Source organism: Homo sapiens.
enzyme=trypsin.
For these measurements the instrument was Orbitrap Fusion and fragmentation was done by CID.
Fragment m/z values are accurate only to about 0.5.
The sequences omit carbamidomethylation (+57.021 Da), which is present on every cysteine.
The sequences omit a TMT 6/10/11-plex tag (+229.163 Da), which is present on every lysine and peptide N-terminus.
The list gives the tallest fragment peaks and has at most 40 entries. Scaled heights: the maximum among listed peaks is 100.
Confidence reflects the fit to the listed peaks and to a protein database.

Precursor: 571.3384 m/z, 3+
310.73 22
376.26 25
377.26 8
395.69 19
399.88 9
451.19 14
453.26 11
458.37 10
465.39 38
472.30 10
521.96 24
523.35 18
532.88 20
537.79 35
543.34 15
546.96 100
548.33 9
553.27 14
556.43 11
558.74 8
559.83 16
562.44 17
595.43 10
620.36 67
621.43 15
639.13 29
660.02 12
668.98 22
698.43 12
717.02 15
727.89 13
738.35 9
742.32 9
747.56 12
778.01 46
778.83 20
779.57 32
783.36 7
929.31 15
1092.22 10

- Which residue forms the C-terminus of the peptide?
  Lysine (K).

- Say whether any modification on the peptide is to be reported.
  None.

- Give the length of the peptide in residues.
  It has 10 residues.

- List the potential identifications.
  RLEVAMYPFK
Match probability: 99%

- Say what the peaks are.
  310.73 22 y3^2+
376.26 25 y1
377.26 8 y1 13C
395.69 19 none
399.88 9 b5^2+
451.19 14 none
453.26 11 none
458.37 10 none
465.39 38 b6^2+
472.30 10 none
521.96 24 none
523.35 18 y2
532.88 20 none
537.79 35 b7-H2O^2+
543.34 15 none
546.96 100 b7^2+
548.33 9 none
553.27 14 none
556.43 11 none
558.74 8 none
559.83 16 none
562.44 17 none
595.43 10 b8^2+
620.36 67 y3
621.43 15 y3 13C
639.13 29 none
660.02 12 b9-H2O^2+
668.98 22 b9^2+
698.43 12 none
717.02 15 none
727.89 13 none
738.35 9 none
742.32 9 none
747.56 12 none
778.01 46 none
778.83 20 none
779.57 32 none
783.36 7 y4
929.31 15 none
1092.22 10 none

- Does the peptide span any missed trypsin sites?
  1 skipped, after R1.

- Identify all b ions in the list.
  b5, b6, b7, b8 and b9.